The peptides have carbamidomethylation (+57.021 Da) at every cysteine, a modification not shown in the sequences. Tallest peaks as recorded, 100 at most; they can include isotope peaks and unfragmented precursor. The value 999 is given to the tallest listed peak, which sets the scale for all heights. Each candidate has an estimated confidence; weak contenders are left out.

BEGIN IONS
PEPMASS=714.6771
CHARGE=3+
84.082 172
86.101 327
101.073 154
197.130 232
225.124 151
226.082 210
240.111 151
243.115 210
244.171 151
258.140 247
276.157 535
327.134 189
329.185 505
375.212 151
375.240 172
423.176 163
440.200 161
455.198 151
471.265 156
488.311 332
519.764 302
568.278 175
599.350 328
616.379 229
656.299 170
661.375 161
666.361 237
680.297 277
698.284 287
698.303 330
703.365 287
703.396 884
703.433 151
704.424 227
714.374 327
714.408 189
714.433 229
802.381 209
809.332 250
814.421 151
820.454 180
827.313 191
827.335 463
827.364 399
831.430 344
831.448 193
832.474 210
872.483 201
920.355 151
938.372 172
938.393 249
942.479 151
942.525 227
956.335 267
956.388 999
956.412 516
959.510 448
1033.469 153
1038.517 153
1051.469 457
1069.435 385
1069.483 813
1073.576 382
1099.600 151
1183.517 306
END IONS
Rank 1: [Gln->pyro-Glu]-QLDDKDEEINQQSQLVEK (very high, 99%)
Modified residues: cyclisation to pyroglutamate on the N-terminus; Monoisotopic mass: 2141.0124 Da; Precursor mass error: -1.4 ppm; Matched intensity: 52%; Bond coverage: 11 of 17; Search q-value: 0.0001; Protein's organism: Homo sapiens; Observed mass: 2141.009 Da; Stretches of unproven order: Q1-L2, D3-D6, L15-V16, E17-K18
Ions assigned: y2 276.157; y4 488.311; y5 616.379; y6 703.396; y7 831.448; y8 959.510; y9 1073.576; b2 225.124; b6 698.303; b7 827.335; b8 956.388; b9 1069.483; b10 1183.517; b11 2+ 656.299; y2-H2O 258.140; y5-NH3 599.350; y7-NH3 814.421; y8-NH3 942.479; y8-H2O 2+ 471.265; b6-H2O 680.297; b7-H2O 809.332; b8-H2O 938.372; b9-H2O 1051.469; a2 197.130; int SQL 329.185; immonium K-NH3 84.082

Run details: organism=Homo sapiens. Proteolysis: trypsin. Acquisition was done on TripleTOF 5600.